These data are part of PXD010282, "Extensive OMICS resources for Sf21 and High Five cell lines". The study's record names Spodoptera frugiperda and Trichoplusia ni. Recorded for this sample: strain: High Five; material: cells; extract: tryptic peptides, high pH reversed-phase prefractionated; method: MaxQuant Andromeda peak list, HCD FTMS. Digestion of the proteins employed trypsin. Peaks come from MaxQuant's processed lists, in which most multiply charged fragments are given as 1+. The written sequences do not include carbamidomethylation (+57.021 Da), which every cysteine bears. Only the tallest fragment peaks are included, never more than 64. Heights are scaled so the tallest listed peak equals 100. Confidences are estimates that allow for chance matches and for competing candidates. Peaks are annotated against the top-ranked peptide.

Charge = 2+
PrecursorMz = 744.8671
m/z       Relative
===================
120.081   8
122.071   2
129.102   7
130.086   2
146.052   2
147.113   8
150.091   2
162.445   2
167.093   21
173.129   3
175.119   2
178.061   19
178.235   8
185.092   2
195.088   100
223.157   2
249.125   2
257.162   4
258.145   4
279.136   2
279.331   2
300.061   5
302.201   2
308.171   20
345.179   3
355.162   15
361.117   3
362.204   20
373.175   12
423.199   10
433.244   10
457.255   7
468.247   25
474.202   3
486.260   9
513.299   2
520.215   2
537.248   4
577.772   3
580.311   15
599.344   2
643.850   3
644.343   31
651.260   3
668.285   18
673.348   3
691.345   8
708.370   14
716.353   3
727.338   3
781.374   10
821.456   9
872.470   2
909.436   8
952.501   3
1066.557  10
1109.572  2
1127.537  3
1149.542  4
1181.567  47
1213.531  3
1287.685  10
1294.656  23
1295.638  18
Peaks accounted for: y1 = 147.113, y3 = 362.204, y4 = 433.244, y5 = 580.311, y6 = 708.370, y7 = 821.456, y8 = 952.501, y10 = 1181.567, y11 = 1294.656, y12²⁺ = 716.353, b2 = 195.088, b3 = 308.171, b4 = 423.199, b5 = 537.248, b6 = 668.285, b7 = 781.374, b8 = 909.436, b10 = 1127.537, y1-H2O = 129.102, y1-NH3 = 130.086, y2-H2O = 257.162, y2-NH3 = 258.145, y3-NH3 = 345.179, y6-NH3 = 691.345, b5-NH3 = 520.215, b6-NH3 = 651.260, a2 = 167.093, DNM internal = 361.117, IDNM internal = 474.202, immonium F = 120.081
Assignment: GHIDNMIQFASQK (high, 99%)
Formula: C64H101N19O20S
Theoretical neutral mass: 1487.7191 Da
Matched intensity: 64%
Bonds covered: 11 of 12
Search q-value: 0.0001
Protein's organism: Trichoplusia ni
Order not fixed by the main ion series: S11-Q12